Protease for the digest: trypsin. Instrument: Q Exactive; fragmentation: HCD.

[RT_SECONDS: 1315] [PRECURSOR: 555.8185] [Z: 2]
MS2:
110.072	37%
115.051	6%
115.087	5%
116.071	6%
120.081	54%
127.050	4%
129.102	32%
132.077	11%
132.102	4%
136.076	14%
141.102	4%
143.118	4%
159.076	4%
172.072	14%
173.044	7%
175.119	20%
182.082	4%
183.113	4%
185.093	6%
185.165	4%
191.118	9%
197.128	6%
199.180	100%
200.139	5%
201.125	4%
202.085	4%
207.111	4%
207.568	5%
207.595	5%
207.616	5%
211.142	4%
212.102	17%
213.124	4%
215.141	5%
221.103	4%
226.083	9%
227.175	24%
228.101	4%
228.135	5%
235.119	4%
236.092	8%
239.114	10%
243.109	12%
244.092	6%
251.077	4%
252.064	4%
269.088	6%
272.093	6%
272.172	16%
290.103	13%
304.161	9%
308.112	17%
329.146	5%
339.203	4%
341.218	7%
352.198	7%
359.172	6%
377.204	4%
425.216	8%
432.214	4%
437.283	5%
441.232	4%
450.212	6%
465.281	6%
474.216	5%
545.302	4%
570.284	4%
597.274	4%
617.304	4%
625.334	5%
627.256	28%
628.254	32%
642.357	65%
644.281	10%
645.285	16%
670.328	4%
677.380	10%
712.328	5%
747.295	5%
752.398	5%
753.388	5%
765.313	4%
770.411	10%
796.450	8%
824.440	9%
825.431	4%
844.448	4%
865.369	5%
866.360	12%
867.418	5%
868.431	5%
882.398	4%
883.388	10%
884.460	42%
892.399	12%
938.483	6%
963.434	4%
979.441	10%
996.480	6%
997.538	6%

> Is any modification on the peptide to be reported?
No, nothing to report.

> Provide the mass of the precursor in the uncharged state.
Subtract 1.00728 from the m/z and multiply the result by 2: 1109.622 Da.

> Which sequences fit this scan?
ILNQPLQER
Match confidence: almost certain

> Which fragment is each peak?
| m/z | ion |
|---|---|
| 175.119 | y1 |
| 199.180 | a2 |
| 227.175 | b2 |
| 304.161 | y2 |
| 339.203 | internal QPL |
| 341.218 | b3 |
| 432.214 | y3 |
| 545.302 | y4 |
| 625.334 | y5-17 |
| 642.357 | y5 |
| 752.398 | y6-18 |
| 753.388 | y6-17 |
| 770.411 | y6 |
| 884.460 | y7 |
| 997.538 | y8 |

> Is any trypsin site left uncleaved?
No, none.

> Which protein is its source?
High-temperature-induced dauer-formation protein (BJF96_g7156, A0AA44WD44), residues 348 to 356 (other genes whose proteins hold it: 1).